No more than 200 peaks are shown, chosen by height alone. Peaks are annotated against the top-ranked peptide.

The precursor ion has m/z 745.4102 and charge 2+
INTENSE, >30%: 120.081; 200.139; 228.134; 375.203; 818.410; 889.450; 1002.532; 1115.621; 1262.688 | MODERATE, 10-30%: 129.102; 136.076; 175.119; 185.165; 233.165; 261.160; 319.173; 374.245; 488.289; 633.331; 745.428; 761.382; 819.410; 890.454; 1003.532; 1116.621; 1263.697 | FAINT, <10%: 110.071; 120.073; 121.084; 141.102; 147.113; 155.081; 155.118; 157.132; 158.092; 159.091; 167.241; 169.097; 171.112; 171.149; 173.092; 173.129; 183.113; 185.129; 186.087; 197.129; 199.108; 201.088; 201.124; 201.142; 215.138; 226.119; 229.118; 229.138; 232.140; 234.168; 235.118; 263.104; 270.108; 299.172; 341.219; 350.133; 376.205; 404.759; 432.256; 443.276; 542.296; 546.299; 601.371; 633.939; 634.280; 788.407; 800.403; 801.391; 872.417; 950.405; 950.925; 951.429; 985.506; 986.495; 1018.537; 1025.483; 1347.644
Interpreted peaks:
- y1, 175.119
- y2, 232.140
- y3, 319.173
- y4, 432.256
- y5, 546.299
- y6, 633.331
- y8, 818.410
- y9, 889.450
- y10, 1002.532
- y11, 1115.621
- y12, 1262.688
- b2, 228.134
- b3, 375.203
- b4, 488.289
- b5, 601.371
- y1-NH3, 158.092
- y8-H2O, 800.403
- y8-NH3, 801.391
- y9-NH3, 872.417
- y10-NH3, 985.506
- a2, 200.139
- int(LA-CO), 157.132
- int(IS-CO), 173.129
- int(IS-H2O), 183.113
- int(LA), 185.129
- int(GQ), 186.087
- int(IS), 201.124
- int(IF-CO), 233.165
- int(IF), 261.160
- int(IFI), 374.245
- imm F, 120.081
- imm F isotope, 121.084
- a2 isotope, 201.142
- b2 isotope, 229.138
- int(IF-CO) isotope, 234.168
- b3 isotope, 376.205
- y8 isotope, 819.410
- y9 isotope, 890.454
- y10 isotope, 1003.532
- y11 isotope, 1116.621
- y12 isotope, 1263.697
Peptide matches:
1) NIFILAGQSNISGR	99%
PTMs: none | Calculated monoisotopic mass: 1488.8049 Da | Bond coverage: 11 of 13 | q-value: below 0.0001 | Order taken from the database: N1-I2, G7-Q8

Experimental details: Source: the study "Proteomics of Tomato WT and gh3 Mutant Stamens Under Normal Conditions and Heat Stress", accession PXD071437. The sample was taken from Solanum lycopersicum. The enzyme used for digestion was trypsin. Recorded on Q Exactive.